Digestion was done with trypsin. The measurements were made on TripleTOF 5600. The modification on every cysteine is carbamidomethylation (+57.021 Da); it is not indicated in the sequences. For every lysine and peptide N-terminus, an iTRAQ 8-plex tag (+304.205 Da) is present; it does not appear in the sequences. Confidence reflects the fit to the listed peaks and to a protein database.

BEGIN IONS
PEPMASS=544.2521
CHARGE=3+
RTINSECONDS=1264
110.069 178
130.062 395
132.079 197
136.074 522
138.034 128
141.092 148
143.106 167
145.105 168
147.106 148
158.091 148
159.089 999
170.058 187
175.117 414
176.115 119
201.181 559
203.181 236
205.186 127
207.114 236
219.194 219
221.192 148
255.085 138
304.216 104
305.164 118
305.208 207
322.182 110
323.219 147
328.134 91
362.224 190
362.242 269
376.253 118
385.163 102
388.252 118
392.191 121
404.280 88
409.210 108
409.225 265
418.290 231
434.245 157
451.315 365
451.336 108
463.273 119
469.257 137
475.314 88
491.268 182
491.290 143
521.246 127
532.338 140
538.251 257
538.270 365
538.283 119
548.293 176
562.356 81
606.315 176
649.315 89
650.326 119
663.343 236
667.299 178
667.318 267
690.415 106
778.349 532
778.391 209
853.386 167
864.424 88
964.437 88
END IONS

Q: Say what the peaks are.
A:
y1 +R	175.117
y2 +F	322.182
y3 +S	409.225
y4 +E	538.270
y5 +E	667.299
y6 +W	853.386
b2 +GE	491.268
b3 +G	548.293
b5 +DD	778.349
b6 +W	964.437
y1-NH3	158.091
y2-NH3	305.164
y3-NH3	392.191
y4-NH3	521.246
a2	463.273
precursor-H2O+++	538.251
immonium W	159.089
intact tag	305.208

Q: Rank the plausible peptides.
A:
* GEGDDWEESFR (confidence 99%)

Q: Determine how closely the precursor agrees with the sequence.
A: Expected m/z 544.2477; deviation +8.0 ppm.

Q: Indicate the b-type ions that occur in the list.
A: b2, b3, b5 and b6.

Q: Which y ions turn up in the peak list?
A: y1, y2, y3, y4, y5 and y6.